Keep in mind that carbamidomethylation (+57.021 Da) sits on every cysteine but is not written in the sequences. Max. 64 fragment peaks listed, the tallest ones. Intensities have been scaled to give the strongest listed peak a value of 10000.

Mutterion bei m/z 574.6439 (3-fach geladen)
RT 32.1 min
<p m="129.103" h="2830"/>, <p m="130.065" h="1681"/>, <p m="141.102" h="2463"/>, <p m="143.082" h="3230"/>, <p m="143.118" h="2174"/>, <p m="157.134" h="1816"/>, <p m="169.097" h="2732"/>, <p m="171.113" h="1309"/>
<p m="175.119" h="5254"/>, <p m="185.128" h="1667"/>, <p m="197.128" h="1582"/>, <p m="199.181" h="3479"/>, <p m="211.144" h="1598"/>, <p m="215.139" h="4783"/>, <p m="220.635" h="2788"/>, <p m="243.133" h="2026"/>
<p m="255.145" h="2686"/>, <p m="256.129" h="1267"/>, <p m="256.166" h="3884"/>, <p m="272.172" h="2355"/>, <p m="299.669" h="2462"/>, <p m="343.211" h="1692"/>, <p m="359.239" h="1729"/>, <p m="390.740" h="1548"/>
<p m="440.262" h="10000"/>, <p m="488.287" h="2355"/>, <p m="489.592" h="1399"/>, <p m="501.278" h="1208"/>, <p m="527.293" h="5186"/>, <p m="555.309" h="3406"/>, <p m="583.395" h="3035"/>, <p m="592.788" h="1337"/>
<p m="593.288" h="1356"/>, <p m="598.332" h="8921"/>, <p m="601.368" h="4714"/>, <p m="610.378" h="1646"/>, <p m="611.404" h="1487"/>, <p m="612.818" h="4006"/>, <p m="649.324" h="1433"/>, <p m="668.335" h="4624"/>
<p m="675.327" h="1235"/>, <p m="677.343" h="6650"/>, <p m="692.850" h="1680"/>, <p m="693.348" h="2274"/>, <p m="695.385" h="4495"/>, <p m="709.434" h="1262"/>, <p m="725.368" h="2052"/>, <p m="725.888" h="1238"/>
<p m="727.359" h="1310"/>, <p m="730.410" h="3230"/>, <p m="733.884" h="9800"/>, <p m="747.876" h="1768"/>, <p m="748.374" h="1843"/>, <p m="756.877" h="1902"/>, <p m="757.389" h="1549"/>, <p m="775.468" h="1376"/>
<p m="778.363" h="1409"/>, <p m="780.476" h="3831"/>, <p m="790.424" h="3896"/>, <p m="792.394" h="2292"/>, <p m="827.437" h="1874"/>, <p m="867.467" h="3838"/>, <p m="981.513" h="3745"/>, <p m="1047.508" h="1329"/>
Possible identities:
1) AALLEDKNHEIELAR - near certain
Modified residues: none
Chemical formula: C74H124N22O25
Matched intensity: 37%
Bonds covered: 12 of 14
Protein match: Circadian input-output histidine kinase CikA (FRAAL6414, Q0RBZ3)
Protein positions: 793-807
Taxon: Frankia alni
Observed mass: 1720.910 Da
Residues whose order the peaks leave open: L13-A14
Fragment matches:
<p m="129.103" h="2830"/> = ?, <p m="130.065" h="1681"/> = ?, <p m="141.102" h="2463"/> = ?, <p m="143.082" h="3230"/> = b2, <p m="143.118" h="2174"/> = ?, <p m="157.134" h="1816"/> = ?, <p m="169.097" h="2732"/> = ?, <p m="171.113" h="1309"/> = ?
<p m="175.119" h="5254"/> = y1, <p m="185.128" h="1667"/> = ?, <p m="197.128" h="1582"/> = ?, <p m="199.181" h="3479"/> = ?, <p m="211.144" h="1598"/> = ?, <p m="215.139" h="4783"/> = ?, <p m="220.635" h="2788"/> = ?, <p m="243.133" h="2026"/> = ?
<p m="255.145" h="2686"/> = ?, <p m="256.129" h="1267"/> = ?, <p m="256.166" h="3884"/> = b3, <p m="272.172" h="2355"/> = ?, <p m="299.669" h="2462"/> = ?, <p m="343.211" h="1692"/> = ?, <p m="359.239" h="1729"/> = y3, <p m="390.740" h="1548"/> = ?
<p m="440.262" h="10000"/> = ?, <p m="488.287" h="2355"/> = y4, <p m="489.592" h="1399"/> = y12^3+, <p m="501.278" h="1208"/> = ?, <p m="527.293" h="5186"/> = ?, <p m="555.309" h="3406"/> = y9^2+, <p m="583.395" h="3035"/> = ?, <p m="592.788" h="1337"/> = ?
<p m="593.288" h="1356"/> = ?, <p m="598.332" h="8921"/> = ?, <p m="601.368" h="4714"/> = y5, <p m="610.378" h="1646"/> = ?, <p m="611.404" h="1487"/> = ?, <p m="612.818" h="4006"/> = y10^2+, <p m="649.324" h="1433"/> = ?, <p m="668.335" h="4624"/> = y11-18^2+
<p m="675.327" h="1235"/> = ?, <p m="677.343" h="6650"/> = y11^2+, <p m="692.850" h="1680"/> = ?, <p m="693.348" h="2274"/> = ?, <p m="695.385" h="4495"/> = ?, <p m="709.434" h="1262"/> = ?, <p m="725.368" h="2052"/> = y12-17^2+, <p m="725.888" h="1238"/> = ?
<p m="727.359" h="1310"/> = ?, <p m="730.410" h="3230"/> = y6, <p m="733.884" h="9800"/> = y12^2+, <p m="747.876" h="1768"/> = ?, <p m="748.374" h="1843"/> = ?, <p m="756.877" h="1902"/> = ?, <p m="757.389" h="1549"/> = ?, <p m="775.468" h="1376"/> = ?
<p m="778.363" h="1409"/> = ?, <p m="780.476" h="3831"/> = ?, <p m="790.424" h="3896"/> = y13^2+, <p m="792.394" h="2292"/> = ?, <p m="827.437" h="1874"/> = ?, <p m="867.467" h="3838"/> = y7, <p m="981.513" h="3745"/> = y8, <p m="1047.508" h="1329"/> = ?

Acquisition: The biological source of the sample is Frankia alni ACN14a. Sample conditions: strain: ACN14a. The proteins had been digested by trypsin. Measured on Q Exactive.